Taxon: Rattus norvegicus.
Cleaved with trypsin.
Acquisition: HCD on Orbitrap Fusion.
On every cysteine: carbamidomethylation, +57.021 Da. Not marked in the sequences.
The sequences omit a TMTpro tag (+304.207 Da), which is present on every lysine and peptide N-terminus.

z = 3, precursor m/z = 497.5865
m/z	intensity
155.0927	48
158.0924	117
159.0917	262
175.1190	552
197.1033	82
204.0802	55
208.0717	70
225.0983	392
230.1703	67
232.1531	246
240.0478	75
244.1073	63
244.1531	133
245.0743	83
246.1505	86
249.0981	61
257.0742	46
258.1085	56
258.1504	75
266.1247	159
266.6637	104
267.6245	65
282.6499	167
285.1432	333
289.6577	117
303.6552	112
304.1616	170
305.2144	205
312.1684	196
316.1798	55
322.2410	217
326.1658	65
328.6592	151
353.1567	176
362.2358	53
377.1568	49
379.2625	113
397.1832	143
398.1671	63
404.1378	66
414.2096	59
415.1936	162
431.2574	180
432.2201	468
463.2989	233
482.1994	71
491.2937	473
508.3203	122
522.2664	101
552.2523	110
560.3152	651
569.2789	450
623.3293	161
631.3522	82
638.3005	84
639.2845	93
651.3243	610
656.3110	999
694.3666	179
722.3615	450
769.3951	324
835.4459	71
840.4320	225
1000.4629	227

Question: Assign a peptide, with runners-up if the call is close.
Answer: WCALSHQER
Confidence: near certain, 99%

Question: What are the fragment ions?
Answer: 158.09 = y(1)-NH3+; 159.09 = imm(W); 175.12 = y(1)+; 197.10 = internal SH-CO; 225.10 = internal SH; 258.11 = internal QE; 266.12 = internal HQ; 285.14 = y(4)++; 304.16 = y(2)+; 305.21 = intact tag; 328.66 = y(5)++; 353.16 = internal SHQ; 414.21 = y(3)-H2O+; 415.19 = y(3)-NH3+; 432.22 = y(3)+; 463.30 = a(1)+; 482.20 = internal SHQE; 491.29 = b(1)+; 552.25 = y(4)-NH3+; 569.28 = y(4)+; 623.33 = a(2)+; 638.30 = y(5)-H2O+; 639.28 = y(5)-NH3+; 651.32 = b(2)+; 656.31 = y(5)+; 694.37 = a(3)+; 722.36 = b(3)+; 769.40 = y(6)+; 835.45 = b(4)+; 840.43 = y(7)+; 1000.46 = y(8)+